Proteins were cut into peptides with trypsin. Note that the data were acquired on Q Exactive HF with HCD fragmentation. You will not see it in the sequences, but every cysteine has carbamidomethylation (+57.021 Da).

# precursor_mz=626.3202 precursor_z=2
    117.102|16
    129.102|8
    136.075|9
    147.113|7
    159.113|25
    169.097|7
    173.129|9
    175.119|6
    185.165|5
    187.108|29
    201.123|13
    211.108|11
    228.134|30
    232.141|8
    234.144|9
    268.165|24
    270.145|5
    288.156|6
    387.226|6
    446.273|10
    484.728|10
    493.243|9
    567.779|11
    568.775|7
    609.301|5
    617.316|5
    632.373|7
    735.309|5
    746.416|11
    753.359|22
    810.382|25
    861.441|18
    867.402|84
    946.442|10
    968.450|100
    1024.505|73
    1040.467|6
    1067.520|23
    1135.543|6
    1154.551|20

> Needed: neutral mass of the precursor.
1250.626 Da, the result of (m/z minus 1.00728) times 2.

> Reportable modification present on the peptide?
None to report.

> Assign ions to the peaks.
136.075	imm Y
175.119	y(1)
211.108	b(2)-NH3
228.134	b(2)
232.141	y(2)
270.145	internal-SVT-H2O
288.156	internal-SVT
446.273	y(4)
567.779	y(10)-H2O++
617.316	p-H2O++
632.373	y(6)
746.416	y(7)
861.441	y(8)
1024.505	y(9)
1135.543	y(10)-NH3

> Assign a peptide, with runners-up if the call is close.
  VQYDNSVTIGR 99%
Looks chimeric with: VSVTGGPYCVSK, 2+, precursor 627.31. Ions: y(1) 147.113, b(2) 187.108, y(2) 234.144, b(4) 387.226, y(4) 493.243, y(6) 753.359, y(7) 810.382, y(8) 867.402, y(9) 968.450, y(10) 1067.520, y(11) 1154.551